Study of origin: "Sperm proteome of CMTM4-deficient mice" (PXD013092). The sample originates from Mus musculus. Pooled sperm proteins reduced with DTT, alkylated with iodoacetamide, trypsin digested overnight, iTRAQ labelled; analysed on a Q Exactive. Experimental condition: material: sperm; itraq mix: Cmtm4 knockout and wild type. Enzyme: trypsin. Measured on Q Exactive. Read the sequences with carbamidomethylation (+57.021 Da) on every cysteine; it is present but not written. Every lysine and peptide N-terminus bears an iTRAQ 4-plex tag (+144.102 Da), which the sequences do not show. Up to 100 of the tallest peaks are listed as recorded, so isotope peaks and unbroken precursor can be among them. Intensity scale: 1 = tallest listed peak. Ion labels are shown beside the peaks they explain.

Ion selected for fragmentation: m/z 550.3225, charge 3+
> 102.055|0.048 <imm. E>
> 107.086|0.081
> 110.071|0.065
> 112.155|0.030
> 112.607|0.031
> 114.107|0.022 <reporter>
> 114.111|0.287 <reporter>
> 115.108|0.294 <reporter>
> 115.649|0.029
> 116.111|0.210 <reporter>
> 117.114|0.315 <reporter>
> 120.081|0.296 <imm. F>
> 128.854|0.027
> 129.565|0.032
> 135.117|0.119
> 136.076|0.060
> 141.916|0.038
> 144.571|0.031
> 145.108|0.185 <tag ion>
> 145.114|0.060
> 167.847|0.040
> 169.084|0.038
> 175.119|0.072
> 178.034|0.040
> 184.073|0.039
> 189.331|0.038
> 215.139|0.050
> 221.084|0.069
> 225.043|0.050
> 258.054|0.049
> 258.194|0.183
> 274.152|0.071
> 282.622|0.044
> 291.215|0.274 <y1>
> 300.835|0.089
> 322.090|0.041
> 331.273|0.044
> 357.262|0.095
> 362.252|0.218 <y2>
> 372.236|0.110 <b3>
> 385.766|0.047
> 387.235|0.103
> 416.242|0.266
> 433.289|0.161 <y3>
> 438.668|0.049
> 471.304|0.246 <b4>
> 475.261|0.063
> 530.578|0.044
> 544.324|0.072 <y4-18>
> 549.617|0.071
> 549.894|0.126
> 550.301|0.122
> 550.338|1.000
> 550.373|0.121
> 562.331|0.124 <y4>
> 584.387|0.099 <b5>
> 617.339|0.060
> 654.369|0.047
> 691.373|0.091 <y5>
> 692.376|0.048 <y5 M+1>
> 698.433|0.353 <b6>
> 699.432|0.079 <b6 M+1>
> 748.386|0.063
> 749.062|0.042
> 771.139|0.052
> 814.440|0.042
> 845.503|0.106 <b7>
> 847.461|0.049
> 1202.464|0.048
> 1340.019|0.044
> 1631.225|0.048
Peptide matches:
- AVGVLNFLEEAAK: 99%
Mods: only the fixed ones
Chemical formula: C70[13C]6H125N17[15N]2O21
Theoretical neutral mass: 1647.9439 Da
Precursor error: +1.0 ppm
Explained intensity: 47%
Cleavages seen: 10 of 12
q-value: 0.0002
From protein: tRNA pseudouridine synthase-like 1 (Pusl1, A2ADA5)
Position in protein: 37-49
Species: Mus musculus
Order not shown by the fragments: A1-G3